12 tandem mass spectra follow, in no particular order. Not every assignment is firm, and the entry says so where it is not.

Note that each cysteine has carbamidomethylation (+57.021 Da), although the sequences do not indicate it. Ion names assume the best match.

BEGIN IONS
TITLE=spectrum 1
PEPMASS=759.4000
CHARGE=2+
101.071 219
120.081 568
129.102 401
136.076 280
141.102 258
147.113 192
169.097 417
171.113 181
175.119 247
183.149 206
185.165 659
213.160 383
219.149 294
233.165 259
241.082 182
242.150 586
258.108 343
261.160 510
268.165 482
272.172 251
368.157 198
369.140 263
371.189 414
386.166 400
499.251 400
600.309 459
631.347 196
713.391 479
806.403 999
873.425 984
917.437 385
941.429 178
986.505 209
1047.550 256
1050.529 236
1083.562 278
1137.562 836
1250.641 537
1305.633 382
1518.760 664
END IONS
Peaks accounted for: 147.113 y1 +K | 1305.633 y12 | 213.160 b2 +LV | 600.309 b6 | 713.391 b7 +I | 129.102 y1-18 | 185.165 a2
Interpretation: LVEGSNISDKRDGK 70%; or APVISSTTETLVDGK 15%
The fragments do not clearly separate these candidates.

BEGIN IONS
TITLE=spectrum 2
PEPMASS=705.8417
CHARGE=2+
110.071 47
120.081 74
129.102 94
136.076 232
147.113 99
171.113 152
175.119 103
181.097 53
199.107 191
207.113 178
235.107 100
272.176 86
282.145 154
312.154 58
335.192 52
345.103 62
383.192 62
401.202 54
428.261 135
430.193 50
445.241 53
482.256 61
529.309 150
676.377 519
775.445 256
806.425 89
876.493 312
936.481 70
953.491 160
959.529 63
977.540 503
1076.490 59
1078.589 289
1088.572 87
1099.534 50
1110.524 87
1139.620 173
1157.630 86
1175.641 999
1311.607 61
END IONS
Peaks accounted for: 147.113 y1 +K | 335.192 y3 +TS | 806.425 y7 | 953.491 y8 +F | 345.103 b4 | 1076.490 b10 | 129.102 y1-18 | 120.081 imm(F)
Interpretation: GGDDLFDKLDTSK 90%
PTMs: none
Elemental formula: C60H95N15O24
Error: +1.0 ppm
Intensity explained: 11%
Bonds covered: 5 of 12
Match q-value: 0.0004

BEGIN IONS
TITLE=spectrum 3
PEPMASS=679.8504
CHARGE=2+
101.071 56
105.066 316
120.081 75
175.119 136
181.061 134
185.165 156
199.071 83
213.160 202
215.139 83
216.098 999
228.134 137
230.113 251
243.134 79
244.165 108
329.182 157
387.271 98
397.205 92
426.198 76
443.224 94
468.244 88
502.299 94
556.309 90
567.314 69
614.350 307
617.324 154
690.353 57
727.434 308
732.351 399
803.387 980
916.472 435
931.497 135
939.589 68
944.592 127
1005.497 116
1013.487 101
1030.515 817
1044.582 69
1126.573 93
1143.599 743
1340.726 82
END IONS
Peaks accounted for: 175.119 y1 +R | 387.271 y3 +LV | 502.299 y4 +D | 617.324 y5 +D | 732.351 y6 +D | 803.387 y7 +A | 916.472 y8 +L | 1030.515 y9 +N | 1143.599 y10 +L | 216.098 b2 +SQ | 329.182 b3 +L | 443.224 b4 +N | 556.309 b5 +L | 1013.487 y9-17 | 1126.573 y10-17 | 199.071 b2-17 | 426.198 b4-17 | 185.165 LV-28 internal | 213.160 LV internal | 228.134 LN internal | 101.071 imm(Q)
Interpretation: SQLNLADDDLVR 99%
PTMs: none
Elemental formula: C56H95N17O22
Error: +1.8 ppm
Intensity explained: 70%
Bonds covered: 9 of 11
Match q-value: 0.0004

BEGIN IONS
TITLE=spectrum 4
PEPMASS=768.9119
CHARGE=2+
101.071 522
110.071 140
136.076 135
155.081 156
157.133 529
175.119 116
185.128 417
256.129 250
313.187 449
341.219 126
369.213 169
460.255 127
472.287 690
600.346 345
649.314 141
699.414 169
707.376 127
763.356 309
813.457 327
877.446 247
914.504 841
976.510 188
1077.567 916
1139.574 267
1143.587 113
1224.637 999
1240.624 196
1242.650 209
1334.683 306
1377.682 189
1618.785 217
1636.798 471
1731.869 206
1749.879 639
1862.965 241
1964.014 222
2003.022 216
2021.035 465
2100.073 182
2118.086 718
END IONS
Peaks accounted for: 175.119 y1 +R | 472.287 y4 +PSI | 600.346 y5 +Q | 699.414 y6 +V | 813.457 y7 +N | 914.504 y8 +T | 1077.567 y9 +Y | 1224.637 y10 +F | 185.128 b2 +AL | 313.187 b3 +Q | 460.255 b4 +F | 1334.683 y11-18 | 157.133 a2 | 101.071 imm(Q) | 136.076 imm(Y)
Interpretation: ALQFYTNVQPSIR 99%
PTMs: none
Elemental formula: C70H109N19O20
Error: -0.2 ppm
Intensity explained: 52%
Bonds covered: 9 of 12
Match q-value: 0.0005

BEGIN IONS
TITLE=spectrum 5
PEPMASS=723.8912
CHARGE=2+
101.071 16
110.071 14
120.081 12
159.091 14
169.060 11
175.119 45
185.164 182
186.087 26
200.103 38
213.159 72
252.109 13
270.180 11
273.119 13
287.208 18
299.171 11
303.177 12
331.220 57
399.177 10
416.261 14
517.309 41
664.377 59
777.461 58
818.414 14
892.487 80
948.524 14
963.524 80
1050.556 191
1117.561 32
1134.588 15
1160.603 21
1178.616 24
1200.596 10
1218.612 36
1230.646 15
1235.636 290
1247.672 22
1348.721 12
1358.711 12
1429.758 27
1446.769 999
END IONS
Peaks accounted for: 175.119 y1 +R | 331.220 y2 +R | 948.524 y7 | 818.414 y6-17 | 101.071 a1 | 1446.769 parent | 120.081 imm(F)
Interpretation: QEQLIFIDERR 65%

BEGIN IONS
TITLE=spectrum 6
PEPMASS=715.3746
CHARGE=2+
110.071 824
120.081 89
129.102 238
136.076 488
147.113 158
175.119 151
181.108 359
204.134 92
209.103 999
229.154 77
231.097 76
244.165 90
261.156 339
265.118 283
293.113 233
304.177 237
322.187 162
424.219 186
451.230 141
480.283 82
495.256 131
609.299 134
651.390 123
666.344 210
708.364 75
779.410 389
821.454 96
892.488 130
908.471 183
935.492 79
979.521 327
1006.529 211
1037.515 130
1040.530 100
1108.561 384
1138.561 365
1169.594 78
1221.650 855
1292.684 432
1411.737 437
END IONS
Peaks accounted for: 147.113 y1 +K | 204.134 y2 +G | 261.156 y3 +G | 424.219 y4 +Y | 495.256 y5 +A | 609.299 y6 +N | 779.410 y8 +GL | 892.488 y9 +L | 979.521 y10 +S | 1108.561 y11 +E | 1221.650 y12 +L | 1292.684 y13 +A | 209.103 b2 +HA | 322.187 b3 +L | 451.230 b4 +E | 708.364 b7 +SLG | 821.454 b8 +L | 935.492 b9 +N | 1006.529 b10 +A | 1169.594 b11 +Y | 129.102 y1-18 | 304.177 b3-18 | 181.108 a2 | 110.071 imm(H) | 136.076 imm(Y)
Interpretation: HALESLGLNAYGGK 99%
PTMs: none
Elemental formula: C63H100N18O20
Error: -1.0 ppm
Intensity explained: 74%
Bonds covered: 13 of 13
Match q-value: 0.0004

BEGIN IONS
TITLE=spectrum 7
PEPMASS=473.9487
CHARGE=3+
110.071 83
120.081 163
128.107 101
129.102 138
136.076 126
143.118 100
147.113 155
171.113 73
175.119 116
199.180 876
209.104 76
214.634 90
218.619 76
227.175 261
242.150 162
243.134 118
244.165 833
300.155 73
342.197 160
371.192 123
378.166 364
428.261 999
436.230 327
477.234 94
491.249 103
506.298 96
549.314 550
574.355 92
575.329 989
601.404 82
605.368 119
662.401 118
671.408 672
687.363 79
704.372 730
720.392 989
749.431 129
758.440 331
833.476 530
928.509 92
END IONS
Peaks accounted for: 147.113 y1 +K | 574.355 y6 | 671.408 y7 +P | 758.440 y8 +S | 428.261 y13(3+) | 209.104 b2 +HA | 436.230 b4 +VQ | 218.619 b4(2+) | 549.314 b5 +L | 662.401 b6 +L | 749.431 b7 +S | 129.102 y1-18 | 110.071 imm(H)
Interpretation: HAVQLLSPASVVAK 99%
PTMs: none
Elemental formula: C64H110N18O18
Error: -0.2 ppm
Intensity explained: 33%
Bonds covered: 8 of 13
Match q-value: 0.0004

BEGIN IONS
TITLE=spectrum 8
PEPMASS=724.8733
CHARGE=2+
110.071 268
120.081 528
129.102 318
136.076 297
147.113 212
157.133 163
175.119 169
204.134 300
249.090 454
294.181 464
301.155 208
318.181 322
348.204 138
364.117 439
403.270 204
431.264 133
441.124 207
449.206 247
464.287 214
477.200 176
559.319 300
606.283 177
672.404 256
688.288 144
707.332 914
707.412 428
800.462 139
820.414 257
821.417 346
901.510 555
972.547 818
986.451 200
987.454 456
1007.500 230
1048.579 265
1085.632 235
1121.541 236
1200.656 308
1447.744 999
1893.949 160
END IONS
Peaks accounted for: 147.113 y1 +K | 204.134 y2 +G | 559.319 y6 | 672.404 y7 +I | 800.462 y8 +Q | 901.510 y9 +T | 972.547 y10 +A | 1085.632 y11 +I | 1200.656 y12 +D | 249.090 b2 +M(+15.99)T | 364.117 b3 +D | 477.200 b4 +I | 129.102 y1-18 | 449.206 a4
Interpretation: M(+15.99)TDIATQIGNAIGK 99%
PTMs: oxidation on M1
Elemental formula: C60H105N17O22S
Error: -1.4 ppm
Intensity explained: 37%
Bonds covered: 9 of 13
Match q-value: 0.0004

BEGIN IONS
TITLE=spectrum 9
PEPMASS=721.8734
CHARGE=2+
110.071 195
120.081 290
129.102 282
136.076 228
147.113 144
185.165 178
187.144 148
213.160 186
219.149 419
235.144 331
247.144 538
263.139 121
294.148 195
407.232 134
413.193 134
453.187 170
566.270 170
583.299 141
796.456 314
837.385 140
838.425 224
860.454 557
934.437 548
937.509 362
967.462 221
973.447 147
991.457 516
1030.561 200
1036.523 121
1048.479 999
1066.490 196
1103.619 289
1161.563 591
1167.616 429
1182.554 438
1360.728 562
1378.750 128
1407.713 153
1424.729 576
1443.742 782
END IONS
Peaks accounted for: 147.113 y1 +K | 294.148 y2 +M(+15.99) | 407.232 y3 +L | 860.454 y7 | 1030.561 y9 +GI | 1167.616 y10 +H | 413.193 b3 +QFH | 583.299 b5 +GI | 1036.523 b9 | 129.102 y1-18 | 796.456 y7-64 | 1103.619 y10-64 | 453.187 b4-17 | 566.270 b5-17 | 110.071 imm(H) | 120.081 imm(F)
Interpretation: QFHGIPNEILM(+15.99)K 99%
PTMs: oxidation on M11
Elemental formula: C65H103N17O18S
Error: -4.5 ppm
Intensity explained: 30%
Bonds covered: 6 of 11
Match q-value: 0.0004

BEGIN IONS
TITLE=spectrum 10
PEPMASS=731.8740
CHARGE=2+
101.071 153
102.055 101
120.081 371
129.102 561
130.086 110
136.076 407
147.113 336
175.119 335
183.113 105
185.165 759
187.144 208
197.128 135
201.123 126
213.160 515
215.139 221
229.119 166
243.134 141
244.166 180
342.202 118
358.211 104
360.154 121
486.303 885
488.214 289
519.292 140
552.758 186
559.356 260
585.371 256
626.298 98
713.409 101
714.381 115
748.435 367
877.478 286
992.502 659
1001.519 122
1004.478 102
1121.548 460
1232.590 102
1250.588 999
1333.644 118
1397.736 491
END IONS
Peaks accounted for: 175.119 y1 +R | 486.303 y4 +PTI | 585.371 y5 +V | 748.435 y6 +Y | 877.478 y7 +E | 992.502 y8 +D | 1121.548 y9 +E | 1250.588 y10 +E | 213.160 b2 +IV | 342.202 b3 +E | 552.758 y9-17(2+) | 1232.590 y10-18 | 185.165 a2 | 187.144 TI-28 internal | 197.128 VP internal | 201.123 VE-28 internal | 215.139 TI internal | 229.119 VE internal | 102.055 imm(E) | 136.076 imm(Y)
Interpretation: IVEEDEYVPTIR 99%
PTMs: none
Elemental formula: C65H103N15O23
Error: -1.1 ppm
Intensity explained: 64%
Bonds covered: 8 of 11
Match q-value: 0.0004

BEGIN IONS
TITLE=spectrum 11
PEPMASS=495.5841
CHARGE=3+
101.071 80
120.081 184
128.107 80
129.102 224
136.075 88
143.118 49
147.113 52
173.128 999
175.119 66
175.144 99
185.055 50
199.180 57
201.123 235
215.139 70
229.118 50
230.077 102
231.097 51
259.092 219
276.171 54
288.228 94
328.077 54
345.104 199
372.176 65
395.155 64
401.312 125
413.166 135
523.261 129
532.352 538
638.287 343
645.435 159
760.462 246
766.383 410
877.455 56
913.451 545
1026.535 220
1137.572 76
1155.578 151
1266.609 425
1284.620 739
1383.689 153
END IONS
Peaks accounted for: 175.119 y1 +R | 523.261 y4 +YNA | 638.287 y5 +D | 766.383 y6 +K | 913.451 y7 +F | 1026.535 y8 +I | 1155.578 y9 +E | 1284.620 y10 +E | 1383.689 y11 +V | 201.123 b2 +TV | 1137.572 y9-18 | 1266.609 y10-18 | 173.128 a2 | 229.118 VE internal | 231.097 EE-28 internal | 259.092 EE internal | 276.171 FK internal | 372.176 EEI internal | 120.081 imm(F) | 136.075 imm(Y)
Interpretation: TVEEIFKDYNAR 99%
PTMs: none
Elemental formula: C66H101N17O22
Error: -0.2 ppm
Intensity explained: 67%
Bonds covered: 9 of 11
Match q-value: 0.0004

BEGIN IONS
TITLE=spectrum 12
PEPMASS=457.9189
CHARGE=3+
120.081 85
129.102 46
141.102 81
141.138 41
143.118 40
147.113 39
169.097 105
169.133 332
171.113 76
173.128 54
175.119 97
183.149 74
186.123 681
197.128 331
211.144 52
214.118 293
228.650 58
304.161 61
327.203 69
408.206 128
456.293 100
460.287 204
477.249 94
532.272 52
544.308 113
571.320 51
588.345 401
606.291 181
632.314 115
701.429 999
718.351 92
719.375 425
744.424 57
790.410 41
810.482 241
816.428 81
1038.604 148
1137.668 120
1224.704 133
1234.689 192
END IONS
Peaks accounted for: 175.119 y1 +R | 456.293 y4 +PLA | 228.650 y4(2+) | 1038.604 y9 | 1137.668 y10 +V | 1224.704 y11 +S
Interpretation: M(+15.99)SVSRPELPLAR 90%
PTMs: oxidation on M1
Elemental formula: C58H102N18O18S
Error: +0.6 ppm
Intensity explained: 10%
Bonds covered: 5 of 11
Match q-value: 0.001

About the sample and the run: Origin (species): Nicotiana benthamiana. enzyme=trypsin. The peak lists were processed by MaxQuant, which moves fragments of known charge to their 1+ m/z.